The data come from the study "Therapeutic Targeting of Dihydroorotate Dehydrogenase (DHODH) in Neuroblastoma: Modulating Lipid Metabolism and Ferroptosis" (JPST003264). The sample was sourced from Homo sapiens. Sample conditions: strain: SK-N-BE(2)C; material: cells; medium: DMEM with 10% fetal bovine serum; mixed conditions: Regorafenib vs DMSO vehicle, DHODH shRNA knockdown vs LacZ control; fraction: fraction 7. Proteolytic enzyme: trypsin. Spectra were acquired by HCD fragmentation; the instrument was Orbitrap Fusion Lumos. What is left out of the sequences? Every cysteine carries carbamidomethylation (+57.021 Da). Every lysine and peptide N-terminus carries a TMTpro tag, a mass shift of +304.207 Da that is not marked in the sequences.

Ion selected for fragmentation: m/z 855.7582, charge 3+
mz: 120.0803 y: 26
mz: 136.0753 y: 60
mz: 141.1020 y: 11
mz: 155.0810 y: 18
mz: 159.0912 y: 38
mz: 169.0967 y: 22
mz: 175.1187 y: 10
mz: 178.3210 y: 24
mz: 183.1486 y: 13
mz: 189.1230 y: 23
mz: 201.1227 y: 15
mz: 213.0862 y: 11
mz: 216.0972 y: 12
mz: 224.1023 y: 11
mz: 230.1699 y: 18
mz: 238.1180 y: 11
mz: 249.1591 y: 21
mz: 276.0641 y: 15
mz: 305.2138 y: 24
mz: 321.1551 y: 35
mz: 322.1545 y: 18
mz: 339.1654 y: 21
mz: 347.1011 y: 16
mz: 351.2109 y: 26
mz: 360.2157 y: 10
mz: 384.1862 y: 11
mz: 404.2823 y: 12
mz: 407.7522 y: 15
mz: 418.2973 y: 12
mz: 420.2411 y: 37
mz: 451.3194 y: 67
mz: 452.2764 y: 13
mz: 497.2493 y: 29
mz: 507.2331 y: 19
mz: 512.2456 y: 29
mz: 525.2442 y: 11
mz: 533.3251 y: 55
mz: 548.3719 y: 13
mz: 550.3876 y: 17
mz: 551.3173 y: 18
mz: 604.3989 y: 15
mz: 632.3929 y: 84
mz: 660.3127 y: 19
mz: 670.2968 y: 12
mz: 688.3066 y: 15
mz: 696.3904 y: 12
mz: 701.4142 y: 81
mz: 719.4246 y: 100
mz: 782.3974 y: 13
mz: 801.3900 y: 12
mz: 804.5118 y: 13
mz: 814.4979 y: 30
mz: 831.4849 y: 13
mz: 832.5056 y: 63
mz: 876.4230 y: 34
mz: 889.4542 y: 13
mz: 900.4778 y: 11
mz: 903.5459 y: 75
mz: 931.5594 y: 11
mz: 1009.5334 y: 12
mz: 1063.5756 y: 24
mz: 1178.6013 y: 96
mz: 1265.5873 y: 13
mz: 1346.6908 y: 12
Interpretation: DLVSLACDPASQQPGPSWYLG (very high, 99%)
Modifications: only the fixed ones
Calculated mass: 2564.2542 Da
Share of listed intensity explained: 65%
Backbone bonds with an ion: 11 of 20
Protein: Isoform 5 of Nuclear factor 1 C-type (NFIC, P08651-5)
Residues: 408-428
Measured neutral mass: 2564.253 Da
Order not fixed by the main ion series: P9-A10, S11-Q13, P14-Y19, L20-G21
Peaks accounted for: b(4) 719.4246 | b(8) 1178.6013 | b(3) 632.3929 | b(4)-H2O 701.4142 | b(6) 903.5459 | b(5) 832.5056 | immonium Y 136.0753 | b(2) 533.3251 | immonium W 159.0912 | b(1) 420.2411 | y(8) 876.4230 | b(5)-H2O 814.4979 | internal PASQQ 512.2456 | tag ion 305.2138 | b(7) 1063.5756 | y(2) 189.1230 | internal PA 169.0967 | internal PGPS 339.1654 | internal PG 155.0810 | internal ACD 347.1011 | internal CD 276.0641 | internal PGPSWY 688.3066 | a(3) 604.3989 | internal SL 201.1227 | a(5) 804.5118 | internal SQ 216.0972 | b(10) 1346.6908 | internal PASQ 384.1862 | internal DP 213.0862 | internal PA-CO 141.1020 | internal PGPSW 525.2442